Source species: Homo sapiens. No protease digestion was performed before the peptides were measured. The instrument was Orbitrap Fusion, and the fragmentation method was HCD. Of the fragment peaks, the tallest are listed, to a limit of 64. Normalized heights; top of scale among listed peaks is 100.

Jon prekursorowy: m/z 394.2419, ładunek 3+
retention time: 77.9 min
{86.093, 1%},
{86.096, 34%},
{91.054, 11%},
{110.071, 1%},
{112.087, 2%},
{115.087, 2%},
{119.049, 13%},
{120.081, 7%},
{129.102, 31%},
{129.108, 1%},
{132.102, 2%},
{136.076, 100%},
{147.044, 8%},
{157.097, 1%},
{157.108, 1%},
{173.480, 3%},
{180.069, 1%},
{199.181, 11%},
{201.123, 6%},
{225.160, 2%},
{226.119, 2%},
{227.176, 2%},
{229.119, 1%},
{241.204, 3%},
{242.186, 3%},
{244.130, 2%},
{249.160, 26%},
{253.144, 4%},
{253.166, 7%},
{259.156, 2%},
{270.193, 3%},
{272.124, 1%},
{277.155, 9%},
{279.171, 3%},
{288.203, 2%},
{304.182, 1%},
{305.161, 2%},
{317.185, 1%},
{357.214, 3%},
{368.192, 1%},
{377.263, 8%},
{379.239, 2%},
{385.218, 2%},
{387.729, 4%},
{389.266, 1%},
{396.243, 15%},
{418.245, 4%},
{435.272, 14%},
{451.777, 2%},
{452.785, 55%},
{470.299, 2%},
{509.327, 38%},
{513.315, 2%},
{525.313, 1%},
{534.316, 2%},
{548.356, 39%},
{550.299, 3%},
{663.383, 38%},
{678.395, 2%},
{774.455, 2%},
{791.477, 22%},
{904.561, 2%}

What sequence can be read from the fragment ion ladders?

The precursor, m/z 394.2419 with charge state 3+, has neutral mass 1179.704 Da.

y series read C-terminus first; origin at water plus a proton (19.018):
y1 132.102: +113.084 = L/I
y2 279.171: +147.069 = F
y3 435.272: +156.101 = R
y4 548.356: +113.084 = L/I
y5 663.383: +115.027 = D
y6 791.477: +128.094 = K
y7 904.561: +113.084 = L/I
From the last y ion up to MH+: 276.15 = maybe L/I + Y; order not shown

The steps fix [276.15 Da]LKDLRFL, where a mass stands for residues that they leave open. Leu and Ile weigh the same, so both are written L.

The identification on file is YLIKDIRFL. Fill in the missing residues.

276.15 = YL (calculated 276.147)
The peptide's calculated mass is 1179.702 Da.

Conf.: 0.99
What each peak is: 132.102 (y(1)); 279.171 (y(2)); 435.272 (y(3)); 548.356 (y(4)); 663.383 (y(5)); 791.477 (y(6)); 396.243 (y(6) 2+); 904.561 (y(7)); 452.785 (y(7) 2+); 509.327 (y(8) 2+); 277.155 (b(2)); 317.185 (b(5) 2+); 451.777 (b(7) 2+); 525.313 (b(8) 2+); 418.245 (y(3)-NH3); 774.455 (y(6)-NH3); 387.729 (y(6)-NH3 2+); 249.160 (a(2)); 199.181 (internal-LI-CO); 201.123 (internal-DI-CO); 227.176 (internal-LI); 229.119 (internal-DI); 242.186 (internal-IK); 244.130 (internal-KD); 270.193 (internal-IR); 357.214 (internal-IKD); 385.218 (internal-DIR); 470.299 (internal-LIKD); 513.315 (internal-KDIR); 86.096 (imm(L/I)); 112.087 (imm(R-NH3)); 120.081 (imm(F)); 136.076 (imm(Y))